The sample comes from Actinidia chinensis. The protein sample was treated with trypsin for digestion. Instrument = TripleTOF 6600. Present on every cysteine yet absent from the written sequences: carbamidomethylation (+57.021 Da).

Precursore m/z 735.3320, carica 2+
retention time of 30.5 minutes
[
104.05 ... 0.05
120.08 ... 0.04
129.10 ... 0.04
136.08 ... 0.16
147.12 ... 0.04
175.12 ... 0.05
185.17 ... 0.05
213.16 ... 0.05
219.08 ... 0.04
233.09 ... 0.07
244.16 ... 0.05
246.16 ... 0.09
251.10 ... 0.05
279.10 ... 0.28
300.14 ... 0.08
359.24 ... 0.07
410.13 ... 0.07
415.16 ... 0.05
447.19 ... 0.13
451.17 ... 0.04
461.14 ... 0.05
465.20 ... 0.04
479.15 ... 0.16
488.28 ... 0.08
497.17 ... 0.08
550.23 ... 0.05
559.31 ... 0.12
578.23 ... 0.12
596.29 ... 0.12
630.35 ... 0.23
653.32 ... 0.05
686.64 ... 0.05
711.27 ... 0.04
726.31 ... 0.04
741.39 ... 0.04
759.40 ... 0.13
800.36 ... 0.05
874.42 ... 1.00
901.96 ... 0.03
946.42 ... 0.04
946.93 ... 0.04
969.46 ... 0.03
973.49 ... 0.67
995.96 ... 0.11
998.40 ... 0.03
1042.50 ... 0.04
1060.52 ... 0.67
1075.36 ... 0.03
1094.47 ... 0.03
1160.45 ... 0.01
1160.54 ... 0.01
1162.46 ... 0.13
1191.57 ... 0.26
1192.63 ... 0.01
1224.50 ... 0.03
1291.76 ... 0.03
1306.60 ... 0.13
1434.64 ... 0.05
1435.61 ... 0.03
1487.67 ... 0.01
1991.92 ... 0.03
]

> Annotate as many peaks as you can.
{"y2 +AR": 246.16, "y3 +L": 359.24, "y4 +E": 488.28, "y5 +A": 559.31, "y6 +A": 630.35, "y7 +E": 759.40, "y8 +D": 874.42, "y9 +V": 973.49, "y10 +S": 1060.52, "y11 +M": 1191.57, "y11(2+)": 596.29, "y12 +D": 1306.60, "b2 +YD": 279.10, "b3 +M": 410.13, "b4 +S": 497.17, "b6 +VD": 711.27, "b11": 1224.50, "y7-H2O": 741.39, "y10-H2O": 1042.50, "b4-H2O": 479.15, "b5-H2O": 578.23, "a2": 251.10, "imm M": 104.05, "imm Y": 136.08}

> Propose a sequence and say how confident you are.
YDMSVDEAAELAR
Estimated confidence: 99%

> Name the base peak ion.
m/z 874.42, ion y8, the last 8 residues (DEAAELAR), charge 1+.

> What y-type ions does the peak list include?
y2, y3, y4, y5, y6, y7, y8, y9, y10, y11 and y12.